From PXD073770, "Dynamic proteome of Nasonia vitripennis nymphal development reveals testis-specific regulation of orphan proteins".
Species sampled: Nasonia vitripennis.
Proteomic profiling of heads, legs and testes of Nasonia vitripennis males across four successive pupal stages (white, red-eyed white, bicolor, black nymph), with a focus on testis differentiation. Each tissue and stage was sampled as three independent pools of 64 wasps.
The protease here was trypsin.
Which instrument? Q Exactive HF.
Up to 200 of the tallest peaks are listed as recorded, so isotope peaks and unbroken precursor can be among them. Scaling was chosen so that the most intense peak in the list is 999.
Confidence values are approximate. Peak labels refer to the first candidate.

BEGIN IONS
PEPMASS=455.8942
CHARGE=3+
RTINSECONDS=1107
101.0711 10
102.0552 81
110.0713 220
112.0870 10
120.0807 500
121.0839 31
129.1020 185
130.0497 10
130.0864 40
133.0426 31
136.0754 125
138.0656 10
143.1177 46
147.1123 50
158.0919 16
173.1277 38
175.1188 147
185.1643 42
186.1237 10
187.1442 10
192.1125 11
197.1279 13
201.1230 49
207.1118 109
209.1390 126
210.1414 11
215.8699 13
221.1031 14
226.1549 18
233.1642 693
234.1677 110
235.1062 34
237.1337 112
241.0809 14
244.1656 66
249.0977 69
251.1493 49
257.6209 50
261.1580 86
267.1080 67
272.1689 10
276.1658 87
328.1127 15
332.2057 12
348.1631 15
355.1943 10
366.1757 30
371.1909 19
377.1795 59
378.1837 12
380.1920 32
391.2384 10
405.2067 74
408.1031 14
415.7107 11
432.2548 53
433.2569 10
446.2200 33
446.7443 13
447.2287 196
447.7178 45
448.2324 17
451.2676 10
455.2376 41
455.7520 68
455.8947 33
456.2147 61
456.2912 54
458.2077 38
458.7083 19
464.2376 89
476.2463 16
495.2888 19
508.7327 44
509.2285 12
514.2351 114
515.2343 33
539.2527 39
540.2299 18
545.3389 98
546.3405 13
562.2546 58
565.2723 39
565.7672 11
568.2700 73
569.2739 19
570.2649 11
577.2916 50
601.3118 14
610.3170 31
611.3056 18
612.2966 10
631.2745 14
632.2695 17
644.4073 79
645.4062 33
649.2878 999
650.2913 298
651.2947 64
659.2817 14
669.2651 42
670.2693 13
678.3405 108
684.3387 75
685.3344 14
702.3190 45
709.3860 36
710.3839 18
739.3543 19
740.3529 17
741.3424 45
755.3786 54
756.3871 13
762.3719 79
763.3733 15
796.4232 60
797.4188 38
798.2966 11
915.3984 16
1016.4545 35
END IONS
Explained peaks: immonium H (110.0713), immonium R-NH3 (112.0870), immonium C(cam) (133.0426), y1-NH3 (158.0919), y1 (175.1188), a2 (209.1390), a2 iso1 (210.1414), b2 (237.1337), y4(2+) (257.6209), b3-H2O (332.2057), y3 (377.1795), y3 iso1 (378.1837), b4 (451.2676), parent(3+) (455.8947), y8(2+) (458.2077), y8(2+) iso1 (458.7083), y9(2+) (508.7327), y4 (514.2351), y4 iso1 (515.2343), y10(2+) (565.2723), y6 (684.3387), b7 (739.3543), b7 iso1 (740.3529), y7 (755.3786), y7 iso1 (756.3871), y8 (915.3984), y9 (1016.4545)
Putative peptide: HVLTC[Carbamidomethyl]AGLHSDR
ID confidence: 99%
Molecular formula: C56H92N20O18S
Monoisotopic mass: 1364.6619 Da
Matched intensity: 18%
Bonds covered: 9 of 11
Protein's organism: Nasonia vitripennis
Residues the ladder does not order: H1-V2, S10-D11
Likely co-fragmented peptide: LSVDYGKK, charge 2, m/z 455.26; its peaks: y1 (147.1123), b2 (201.1230), y4 (495.2888), y5 (610.3170), y6 (709.3860), y7 (796.4232)